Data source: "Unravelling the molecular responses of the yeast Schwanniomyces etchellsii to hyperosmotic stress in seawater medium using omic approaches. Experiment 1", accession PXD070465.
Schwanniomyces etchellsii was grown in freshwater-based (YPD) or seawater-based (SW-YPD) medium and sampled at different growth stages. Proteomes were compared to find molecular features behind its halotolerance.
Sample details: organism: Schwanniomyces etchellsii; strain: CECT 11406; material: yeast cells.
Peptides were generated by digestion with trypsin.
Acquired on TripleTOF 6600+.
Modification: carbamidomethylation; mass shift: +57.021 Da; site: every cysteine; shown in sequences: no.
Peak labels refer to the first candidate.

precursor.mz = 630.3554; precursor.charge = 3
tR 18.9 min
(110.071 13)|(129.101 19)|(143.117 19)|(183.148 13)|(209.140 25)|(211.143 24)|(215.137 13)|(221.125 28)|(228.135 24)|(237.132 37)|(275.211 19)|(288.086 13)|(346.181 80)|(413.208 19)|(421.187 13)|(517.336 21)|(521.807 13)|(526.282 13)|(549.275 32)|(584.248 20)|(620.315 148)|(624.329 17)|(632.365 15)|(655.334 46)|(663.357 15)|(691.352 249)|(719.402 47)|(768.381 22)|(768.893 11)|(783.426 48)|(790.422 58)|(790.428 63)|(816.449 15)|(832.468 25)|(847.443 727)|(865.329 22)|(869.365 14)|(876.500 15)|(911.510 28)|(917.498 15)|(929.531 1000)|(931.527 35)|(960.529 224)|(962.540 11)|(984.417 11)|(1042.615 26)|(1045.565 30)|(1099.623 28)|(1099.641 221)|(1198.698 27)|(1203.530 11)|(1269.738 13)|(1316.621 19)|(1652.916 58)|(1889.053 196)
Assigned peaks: 110.071 = H immonium | 129.101 = y1-H2O | 183.148 = int IP-CO | 209.140 = a2 | 211.143 = int IP | 228.135 = int AVG | 237.132 = b2 | 275.211 = y2 | 346.181 = b8++ | 517.336 = y4 | 521.807 = y9++ | 549.275 = b6 | 620.315 = b7 | 632.365 = y5 | 655.334 = int PLSDIE | 663.357 = a8 | 691.352 = b8 | 719.402 = y6 | 790.422 = b9 | 832.468 = y7 | 847.443 = b10 | 876.500 = y18++ | 911.510 = y8-H2O | 929.531 = y8 | 960.529 = b11 | 1042.615 = y9 | 1099.641 = y10 | 1198.698 = y11 | 1269.738 = y12 | 1652.916 = y17 | 1889.053 = precursor
Best candidate: HVSPAGAAVGIPLSDIEKK - 0.75; HVSPAGAAVGLPLSDLEKK - 0.20
Measured neutral mass: 1888.044 Da